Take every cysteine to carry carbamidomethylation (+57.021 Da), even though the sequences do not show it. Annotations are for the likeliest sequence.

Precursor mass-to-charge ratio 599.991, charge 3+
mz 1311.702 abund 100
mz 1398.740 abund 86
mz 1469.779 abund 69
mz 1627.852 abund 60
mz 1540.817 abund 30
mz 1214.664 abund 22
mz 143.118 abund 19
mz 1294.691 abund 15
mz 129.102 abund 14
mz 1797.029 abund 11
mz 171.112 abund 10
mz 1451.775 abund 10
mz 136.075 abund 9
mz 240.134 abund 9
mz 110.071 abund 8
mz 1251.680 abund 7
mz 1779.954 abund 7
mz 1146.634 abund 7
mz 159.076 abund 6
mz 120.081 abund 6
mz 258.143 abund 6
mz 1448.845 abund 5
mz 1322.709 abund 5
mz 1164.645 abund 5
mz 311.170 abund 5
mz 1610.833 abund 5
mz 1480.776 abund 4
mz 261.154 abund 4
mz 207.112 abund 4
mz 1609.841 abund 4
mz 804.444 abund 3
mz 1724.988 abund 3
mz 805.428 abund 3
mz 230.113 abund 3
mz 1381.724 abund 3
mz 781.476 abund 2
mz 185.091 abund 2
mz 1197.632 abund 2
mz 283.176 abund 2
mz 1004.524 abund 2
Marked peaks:
y12 1311.702
y13 1398.740
y14 1469.779
y16 1627.852
y15 1540.817
y11 1214.664
a2 143.118
y12-NH3 1294.691
b2 171.112
y14-H2O 1451.775
b3-H2O 240.134
SA internal 159.076
immonium F 120.081
b3 258.143
b4-H2O 311.170
y16-NH3 1610.833
y16-H2O 1609.841
y7 804.444
y16-H2O(2+) 805.428
SAA internal 230.113
y13-NH3 1381.724
SP internal 185.091
y11-NH3 1197.632
y9 1004.524
Candidates:
* GLSAASPPLAETGAPRRF, probable, 90%
Mods: none
Molecular formula: C79H128N24O24
Cleavages seen: 8 of 17
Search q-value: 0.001
From protein: ProSAAS (PCSK1N, Q9UHG2)
Organism: Homo sapiens
Measured neutral mass: 1796.951 Da
Order taken from the database: G1-L2, P8-L9, A10-E11, T12-F18

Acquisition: The sample under study is from Homo sapiens. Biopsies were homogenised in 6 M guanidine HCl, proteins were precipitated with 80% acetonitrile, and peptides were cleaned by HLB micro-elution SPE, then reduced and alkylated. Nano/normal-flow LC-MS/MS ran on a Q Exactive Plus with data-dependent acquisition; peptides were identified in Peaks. Conditions of this sample: material: jejunum biopsy tissue; extract: peptides, guanidine HCl homogenate, acetonitrile precipitation, HLB solid phase extraction, reduced and alkylated. Keep in mind that nobody digested this sample with a protease before measuring it.